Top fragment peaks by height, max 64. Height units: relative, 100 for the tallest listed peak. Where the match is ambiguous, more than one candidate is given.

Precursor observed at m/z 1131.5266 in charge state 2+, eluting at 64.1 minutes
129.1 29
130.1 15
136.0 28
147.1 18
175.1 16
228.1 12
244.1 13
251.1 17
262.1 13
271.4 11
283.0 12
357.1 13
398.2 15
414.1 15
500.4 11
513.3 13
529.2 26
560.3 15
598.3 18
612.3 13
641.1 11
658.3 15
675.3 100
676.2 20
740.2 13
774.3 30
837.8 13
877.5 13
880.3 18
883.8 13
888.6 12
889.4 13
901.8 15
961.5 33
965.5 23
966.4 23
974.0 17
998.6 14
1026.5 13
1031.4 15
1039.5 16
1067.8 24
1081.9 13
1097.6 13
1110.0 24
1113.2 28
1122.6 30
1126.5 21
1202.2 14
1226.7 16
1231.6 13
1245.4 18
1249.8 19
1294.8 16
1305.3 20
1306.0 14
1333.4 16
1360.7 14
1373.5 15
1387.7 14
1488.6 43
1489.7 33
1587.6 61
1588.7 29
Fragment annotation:
y1	147.1
y2	262.1
y6	675.3
y7	774.3
y8	889.4
y10	1031.4
b10	1231.6
b12	1373.5
b13	1488.6
b14	1587.6
y1-H2O	129.1
y2-H2O	244.1
y5-H2O	560.3
y6-NH3	658.3
a8	961.5
precursor-H2O++	1122.6
y6 M+1	676.2
b13 M+1	1489.7
b14 M+1	1588.7
Interpretation: (ac)-TTSWSDRLQNAADVPANMDK
Reliability: highly likely, 90%
Also possible: none in contention
Modified residues: acetylation on the N-terminus | Precursor error: +0.2 ppm | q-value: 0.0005 | Source protein: Cytosolic purine 5'-nucleotidase (Nt5c2, Q3V1L4) | Location: 2-21 | Organism: Mus musculus

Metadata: Protease: trypsin. Note that the data were acquired on Orbitrap Fusion with HCD fragmentation. The fragment scans are low resolution (about ±0.5 m/z).